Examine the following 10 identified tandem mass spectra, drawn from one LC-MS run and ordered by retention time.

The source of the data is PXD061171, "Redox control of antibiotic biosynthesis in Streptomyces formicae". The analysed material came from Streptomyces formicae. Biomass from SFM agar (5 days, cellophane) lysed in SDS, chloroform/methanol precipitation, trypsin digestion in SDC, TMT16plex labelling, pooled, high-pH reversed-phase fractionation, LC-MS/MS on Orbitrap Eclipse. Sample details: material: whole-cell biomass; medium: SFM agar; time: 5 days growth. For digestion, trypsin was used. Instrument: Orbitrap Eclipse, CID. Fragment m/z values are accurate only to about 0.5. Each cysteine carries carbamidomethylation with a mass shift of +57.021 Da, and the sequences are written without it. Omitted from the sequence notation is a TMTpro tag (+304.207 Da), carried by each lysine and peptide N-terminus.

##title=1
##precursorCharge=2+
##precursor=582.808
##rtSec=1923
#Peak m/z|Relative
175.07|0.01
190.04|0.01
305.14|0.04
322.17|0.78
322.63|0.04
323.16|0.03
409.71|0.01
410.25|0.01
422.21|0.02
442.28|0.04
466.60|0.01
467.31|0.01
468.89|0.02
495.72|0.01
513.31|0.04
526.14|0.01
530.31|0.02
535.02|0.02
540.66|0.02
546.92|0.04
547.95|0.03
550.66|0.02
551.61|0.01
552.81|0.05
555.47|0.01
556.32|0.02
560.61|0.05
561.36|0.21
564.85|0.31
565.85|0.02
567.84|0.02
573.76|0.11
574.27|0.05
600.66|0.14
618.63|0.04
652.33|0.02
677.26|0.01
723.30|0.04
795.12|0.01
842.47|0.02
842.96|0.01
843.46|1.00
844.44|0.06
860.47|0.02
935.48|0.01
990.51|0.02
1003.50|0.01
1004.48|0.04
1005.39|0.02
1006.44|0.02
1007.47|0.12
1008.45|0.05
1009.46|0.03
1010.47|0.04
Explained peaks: y2+ (322.17); y7+ (723.30); b1+ (442.28); b2+ (513.31); b6+ (843.46); b7+ (990.51); y2-NH3+ (305.14); p-H2O++ (573.76); b6+ isotope (844.44)
First choice: HAASGDFR (fairly confident)
Intensity explained: 56%
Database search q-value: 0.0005

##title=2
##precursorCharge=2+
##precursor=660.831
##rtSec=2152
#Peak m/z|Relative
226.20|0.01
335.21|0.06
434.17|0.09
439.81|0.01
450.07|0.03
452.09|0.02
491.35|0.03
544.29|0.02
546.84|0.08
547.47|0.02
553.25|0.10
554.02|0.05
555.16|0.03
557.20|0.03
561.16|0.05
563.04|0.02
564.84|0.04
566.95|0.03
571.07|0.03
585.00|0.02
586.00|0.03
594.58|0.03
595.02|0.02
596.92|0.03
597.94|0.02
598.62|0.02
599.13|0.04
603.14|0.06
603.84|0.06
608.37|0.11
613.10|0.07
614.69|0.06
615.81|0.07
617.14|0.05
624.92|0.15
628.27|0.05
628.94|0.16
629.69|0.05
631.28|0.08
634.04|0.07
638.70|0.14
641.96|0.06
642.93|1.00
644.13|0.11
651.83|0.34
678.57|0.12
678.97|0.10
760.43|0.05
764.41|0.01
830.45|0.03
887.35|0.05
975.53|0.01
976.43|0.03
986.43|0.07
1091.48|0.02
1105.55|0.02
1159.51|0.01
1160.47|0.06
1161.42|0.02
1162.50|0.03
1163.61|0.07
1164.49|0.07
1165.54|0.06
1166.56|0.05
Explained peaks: y2+ (335.21); y4+ (561.16); y7+ (830.45); y8+ (887.35); b1+ (434.17); b2+ (491.35); b5+ (760.43); b7+ (986.43); a4+ (631.28); p-H2O++ (651.83)
First choice: EGPATPECR (fairly confident)
Intensity explained: 19%
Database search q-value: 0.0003

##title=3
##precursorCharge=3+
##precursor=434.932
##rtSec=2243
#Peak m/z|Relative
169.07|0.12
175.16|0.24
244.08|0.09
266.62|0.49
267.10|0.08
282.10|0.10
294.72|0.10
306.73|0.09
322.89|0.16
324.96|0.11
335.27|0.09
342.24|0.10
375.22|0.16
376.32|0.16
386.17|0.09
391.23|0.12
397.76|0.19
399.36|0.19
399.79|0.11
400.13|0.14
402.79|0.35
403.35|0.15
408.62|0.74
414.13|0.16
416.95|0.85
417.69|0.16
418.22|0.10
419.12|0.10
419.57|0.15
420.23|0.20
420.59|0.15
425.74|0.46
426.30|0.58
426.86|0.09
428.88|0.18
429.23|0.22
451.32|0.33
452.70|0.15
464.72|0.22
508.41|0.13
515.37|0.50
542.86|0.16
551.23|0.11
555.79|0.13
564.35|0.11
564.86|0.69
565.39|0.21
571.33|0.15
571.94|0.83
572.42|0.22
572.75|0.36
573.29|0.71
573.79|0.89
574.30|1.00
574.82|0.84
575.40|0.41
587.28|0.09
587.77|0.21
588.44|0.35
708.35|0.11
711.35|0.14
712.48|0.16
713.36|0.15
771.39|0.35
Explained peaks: y1+ (175.16); y3+ (375.22); y7+ (771.39); y7++ (386.17); b1+ (376.32); b2++ (266.62); b7++ (515.37); b8++ (564.86); b6++ or y8++ (464.72); p-H2O+++ (429.23)
First choice: ARPVAETVR (confident)
Intensity explained: 18%
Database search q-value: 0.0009

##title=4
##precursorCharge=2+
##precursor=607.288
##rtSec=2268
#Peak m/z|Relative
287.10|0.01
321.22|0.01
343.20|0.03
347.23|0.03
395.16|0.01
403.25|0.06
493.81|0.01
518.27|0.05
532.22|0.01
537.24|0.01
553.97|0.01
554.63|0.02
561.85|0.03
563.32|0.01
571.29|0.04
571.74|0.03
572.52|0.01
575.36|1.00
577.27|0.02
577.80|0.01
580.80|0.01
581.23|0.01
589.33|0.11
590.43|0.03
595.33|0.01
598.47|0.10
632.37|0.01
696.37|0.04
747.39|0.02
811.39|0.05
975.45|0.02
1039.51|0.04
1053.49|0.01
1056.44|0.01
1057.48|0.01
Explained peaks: y3+ (403.25); y4+ (518.27); b3+ (696.37); b4+ (811.39); b6+ (1039.51); p-H2O++ (598.47)
First choice: M(ox)EDDLDR (fairly confident)
Intensity explained: 18%
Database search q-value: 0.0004

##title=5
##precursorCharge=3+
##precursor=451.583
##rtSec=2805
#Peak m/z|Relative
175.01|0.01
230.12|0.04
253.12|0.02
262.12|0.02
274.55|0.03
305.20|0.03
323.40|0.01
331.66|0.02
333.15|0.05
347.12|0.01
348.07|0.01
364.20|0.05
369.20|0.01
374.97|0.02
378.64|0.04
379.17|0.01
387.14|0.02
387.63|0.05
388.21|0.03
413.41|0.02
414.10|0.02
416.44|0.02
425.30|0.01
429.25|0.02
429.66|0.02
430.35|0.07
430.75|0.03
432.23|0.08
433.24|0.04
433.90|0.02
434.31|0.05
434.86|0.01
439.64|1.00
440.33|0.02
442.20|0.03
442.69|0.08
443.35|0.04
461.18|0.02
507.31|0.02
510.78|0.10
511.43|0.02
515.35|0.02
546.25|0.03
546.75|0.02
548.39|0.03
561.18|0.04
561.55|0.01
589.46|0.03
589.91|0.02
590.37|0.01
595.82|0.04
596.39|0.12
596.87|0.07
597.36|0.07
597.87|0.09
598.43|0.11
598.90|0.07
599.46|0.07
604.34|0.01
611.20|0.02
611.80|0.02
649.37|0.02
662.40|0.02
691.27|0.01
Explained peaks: y2+ (262.12); y3+ (333.15); y4+ (432.23); y5+ (561.18); b7++ (510.78)
First choice: GELSTEVASR (fairly confident)
Intensity explained: 9%
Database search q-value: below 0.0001

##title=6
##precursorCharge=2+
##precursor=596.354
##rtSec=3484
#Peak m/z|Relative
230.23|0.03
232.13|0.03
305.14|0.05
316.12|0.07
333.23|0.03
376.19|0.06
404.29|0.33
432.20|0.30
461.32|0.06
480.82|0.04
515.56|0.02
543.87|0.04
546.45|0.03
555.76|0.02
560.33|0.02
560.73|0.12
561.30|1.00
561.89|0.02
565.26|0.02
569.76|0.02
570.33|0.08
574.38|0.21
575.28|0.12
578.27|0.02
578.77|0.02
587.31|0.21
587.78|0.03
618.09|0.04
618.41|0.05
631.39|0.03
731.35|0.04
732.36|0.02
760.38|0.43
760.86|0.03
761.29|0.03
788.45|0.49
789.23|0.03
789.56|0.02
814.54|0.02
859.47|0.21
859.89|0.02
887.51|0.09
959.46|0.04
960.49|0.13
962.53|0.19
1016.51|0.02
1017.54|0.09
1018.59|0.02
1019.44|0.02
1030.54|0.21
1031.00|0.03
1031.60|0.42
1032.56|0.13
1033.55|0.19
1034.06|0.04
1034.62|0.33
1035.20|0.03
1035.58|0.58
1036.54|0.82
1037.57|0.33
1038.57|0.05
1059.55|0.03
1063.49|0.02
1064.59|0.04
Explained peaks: y2+ (232.13); y3+ (333.23); y4+ (432.20); y5+ (561.30); y6+ (618.41); y7+ (731.35); y8+ (788.45); b1+ (404.29); b2+ (461.32); b3+ (574.38); b4+ (631.39); b5+ (760.38); b6+ (859.47); b7+ (960.49); b8+ (1017.54); y3-NH3+ (316.12); a1+ (376.19); a3+ (546.45); p-H2O++ (587.31); y7+ isotope (732.36); b8+ isotope (1018.59)
First choice: VGLGEVTGR (confident)
Intensity explained: 46%
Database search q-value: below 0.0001

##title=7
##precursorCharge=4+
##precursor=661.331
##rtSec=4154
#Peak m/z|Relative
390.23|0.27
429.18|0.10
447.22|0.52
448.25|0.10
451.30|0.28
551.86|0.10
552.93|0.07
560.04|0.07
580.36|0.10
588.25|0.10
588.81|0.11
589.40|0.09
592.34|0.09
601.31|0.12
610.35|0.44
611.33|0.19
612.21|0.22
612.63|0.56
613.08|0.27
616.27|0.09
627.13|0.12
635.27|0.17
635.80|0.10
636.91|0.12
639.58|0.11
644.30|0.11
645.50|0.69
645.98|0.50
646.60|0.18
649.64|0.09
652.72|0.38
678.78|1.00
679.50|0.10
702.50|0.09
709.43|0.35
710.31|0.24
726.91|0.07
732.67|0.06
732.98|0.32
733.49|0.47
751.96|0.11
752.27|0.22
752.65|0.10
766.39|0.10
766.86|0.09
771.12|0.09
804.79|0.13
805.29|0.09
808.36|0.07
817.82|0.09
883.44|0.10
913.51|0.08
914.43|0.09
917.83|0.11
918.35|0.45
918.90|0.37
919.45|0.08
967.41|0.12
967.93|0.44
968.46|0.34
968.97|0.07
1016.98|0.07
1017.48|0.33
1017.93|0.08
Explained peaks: y4+ (390.23); y5+ (447.22); y6+ (610.35); y7+ (709.43); y8+ (808.36); y12++ (613.08); b10++ (652.72); b15++ (918.35); b16++ (967.93); b17++ (1017.48); y6-H2O+ (592.34); b6-H2O+ (913.51); y5+ isotope (448.25); y6+ isotope (611.33)
First choice: AVHTAFGLDSDTDEAVVYGGTGR (fairly confident)
Intensity explained: 31%
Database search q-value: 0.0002

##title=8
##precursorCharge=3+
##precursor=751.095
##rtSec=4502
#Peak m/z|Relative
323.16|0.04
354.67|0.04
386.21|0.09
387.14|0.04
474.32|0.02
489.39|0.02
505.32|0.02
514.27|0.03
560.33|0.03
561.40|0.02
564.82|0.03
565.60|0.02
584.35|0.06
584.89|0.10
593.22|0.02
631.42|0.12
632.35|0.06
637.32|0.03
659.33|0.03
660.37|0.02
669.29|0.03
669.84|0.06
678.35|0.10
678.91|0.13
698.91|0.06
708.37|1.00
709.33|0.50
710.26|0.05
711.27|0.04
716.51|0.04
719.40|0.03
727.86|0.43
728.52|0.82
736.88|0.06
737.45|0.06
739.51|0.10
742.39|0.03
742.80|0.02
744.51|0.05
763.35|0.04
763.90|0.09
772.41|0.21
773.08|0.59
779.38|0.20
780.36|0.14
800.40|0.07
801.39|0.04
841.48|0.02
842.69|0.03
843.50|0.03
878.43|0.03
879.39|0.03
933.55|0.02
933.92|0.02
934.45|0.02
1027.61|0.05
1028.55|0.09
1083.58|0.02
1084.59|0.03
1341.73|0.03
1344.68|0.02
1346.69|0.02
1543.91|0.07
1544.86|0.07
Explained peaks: y3+ (386.21); y4+ (514.27); y6+ (708.37); y6++ (354.67); y7+ (779.38); y8+ (878.43); b2+ (489.39); b3+ (560.33); b4+ (631.42); b5+ (744.51); b6+ (841.48); b8+ (1027.61); b13++ (736.88); b14+ (1543.91); b14++ (772.41); b17++ (933.55); b10-H2O++ (584.35); b12-H2O++ (678.35); b13-H2O++ (727.86); a5+ (716.51); b14-H2O++ or b14-NH3++ (763.90); b4+ isotope (632.35); y6+ isotope (709.33); b14+ isotope (1544.86)
First choice: ALAALPSVTGSTVAPPQPNR (confident)
Intensity explained: 53%
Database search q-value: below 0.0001

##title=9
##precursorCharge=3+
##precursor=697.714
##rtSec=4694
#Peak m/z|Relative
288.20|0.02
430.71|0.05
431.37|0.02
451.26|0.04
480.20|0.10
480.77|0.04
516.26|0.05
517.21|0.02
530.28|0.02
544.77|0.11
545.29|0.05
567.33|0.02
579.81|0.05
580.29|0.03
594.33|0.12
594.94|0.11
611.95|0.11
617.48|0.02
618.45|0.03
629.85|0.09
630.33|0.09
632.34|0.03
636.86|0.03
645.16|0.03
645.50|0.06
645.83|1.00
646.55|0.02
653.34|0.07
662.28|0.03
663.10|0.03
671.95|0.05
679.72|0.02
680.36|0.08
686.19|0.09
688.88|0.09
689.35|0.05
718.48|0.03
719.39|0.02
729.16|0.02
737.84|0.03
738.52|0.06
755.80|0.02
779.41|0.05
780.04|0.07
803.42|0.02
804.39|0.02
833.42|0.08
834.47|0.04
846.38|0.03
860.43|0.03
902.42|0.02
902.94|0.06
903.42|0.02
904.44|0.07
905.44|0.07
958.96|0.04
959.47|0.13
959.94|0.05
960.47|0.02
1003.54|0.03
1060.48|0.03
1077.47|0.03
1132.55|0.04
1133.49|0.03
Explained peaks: y2+ (288.20); y4+ (516.26); y5+ (617.48); y6+ (718.48); y7+ (833.42); y8+ (904.44); y9+ (1003.54); y10+ (1132.55); b3+ (618.45); b5+ (803.42); b6+ (860.43); b7+ (959.47); b7++ (480.20); b8++ (544.77); b9++ (594.33); b10++ (630.33); y4+ isotope (517.21); y7+ isotope (834.47); y10+ isotope (1133.49)
First choice: ELAGQGVEVADTTDLLR (fairly confident)
Intensity explained: 26%
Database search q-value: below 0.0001

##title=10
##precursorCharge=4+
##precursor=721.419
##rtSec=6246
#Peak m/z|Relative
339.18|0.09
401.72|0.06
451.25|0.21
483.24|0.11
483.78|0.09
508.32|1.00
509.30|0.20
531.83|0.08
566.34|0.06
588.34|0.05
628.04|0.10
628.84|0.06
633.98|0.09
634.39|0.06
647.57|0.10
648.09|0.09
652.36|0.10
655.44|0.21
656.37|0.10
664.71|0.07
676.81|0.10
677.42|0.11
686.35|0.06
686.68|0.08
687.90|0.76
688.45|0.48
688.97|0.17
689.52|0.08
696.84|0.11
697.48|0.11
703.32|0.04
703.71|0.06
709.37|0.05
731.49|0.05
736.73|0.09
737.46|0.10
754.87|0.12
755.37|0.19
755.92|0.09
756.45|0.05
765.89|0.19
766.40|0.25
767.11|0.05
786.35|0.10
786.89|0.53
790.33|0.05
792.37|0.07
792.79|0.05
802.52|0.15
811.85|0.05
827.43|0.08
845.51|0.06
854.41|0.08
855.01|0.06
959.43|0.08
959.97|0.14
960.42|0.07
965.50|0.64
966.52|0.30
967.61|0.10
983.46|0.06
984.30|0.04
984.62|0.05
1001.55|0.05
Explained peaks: y1+ (451.25); y2+ (508.32); y3+ (655.44); y10++ (676.81); y12++ (755.37); y13++ (790.33); y14++ (854.41); y16++ (959.43); b5+ (802.52); b6+ (965.50); b10++ (687.90); b12++ (766.40); y2+ isotope (509.30); y3+ isotope (656.37); b6+ isotope (966.52)
First choice: IGVDLYPLQAGVPLAEVSTFGK (confident)
Intensity explained: 47%
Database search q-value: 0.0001